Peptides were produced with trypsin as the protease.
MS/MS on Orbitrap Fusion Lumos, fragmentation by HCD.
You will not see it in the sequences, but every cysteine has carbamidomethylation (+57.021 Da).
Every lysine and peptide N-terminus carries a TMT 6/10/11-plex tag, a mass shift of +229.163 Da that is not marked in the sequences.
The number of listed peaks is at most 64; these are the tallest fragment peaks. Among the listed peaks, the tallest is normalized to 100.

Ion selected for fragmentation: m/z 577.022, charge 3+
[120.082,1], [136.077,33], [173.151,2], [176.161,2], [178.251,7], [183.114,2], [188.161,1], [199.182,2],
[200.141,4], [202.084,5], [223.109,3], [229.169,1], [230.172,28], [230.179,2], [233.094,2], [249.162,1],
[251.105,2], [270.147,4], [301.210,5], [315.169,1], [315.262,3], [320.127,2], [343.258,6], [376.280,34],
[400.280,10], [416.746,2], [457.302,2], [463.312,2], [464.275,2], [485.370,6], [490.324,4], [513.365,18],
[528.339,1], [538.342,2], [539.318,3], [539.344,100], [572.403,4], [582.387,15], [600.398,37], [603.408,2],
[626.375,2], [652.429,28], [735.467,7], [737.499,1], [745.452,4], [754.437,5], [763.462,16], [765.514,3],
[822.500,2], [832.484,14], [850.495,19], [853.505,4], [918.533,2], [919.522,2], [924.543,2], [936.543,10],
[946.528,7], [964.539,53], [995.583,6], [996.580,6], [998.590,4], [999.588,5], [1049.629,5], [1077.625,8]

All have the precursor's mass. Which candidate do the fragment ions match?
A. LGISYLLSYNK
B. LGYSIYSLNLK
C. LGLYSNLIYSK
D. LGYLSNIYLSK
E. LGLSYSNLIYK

The answer is E, LGLSYSNLIYK. How many b and y ions does each candidate match? 8 for A, 5 for B, 7 for C, 5 for D and 12 for E.

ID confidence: firm
Matched peaks:
ion	m/z
Imm-Y	136.077
int. SN	202.084
int. SY-CO	223.109
cleaved tag	230.172
int. SY-H2O	233.094
int. SY	251.105
int. SNL	315.169
a1	315.262
b1	343.258
y1	376.280
b2	400.280
a3	485.370
b3	513.365
y2	539.344
a4	572.403
b4-H2O	582.387
b4	600.398
y3	652.429
a5	735.467
b5-H2O	745.452
b5	763.462
y4	765.514
a6	822.500
b6-H2O	832.484
b6	850.495
a7	936.543
b7-H2O	946.528
b7	964.539
a8	1049.629
b8	1077.625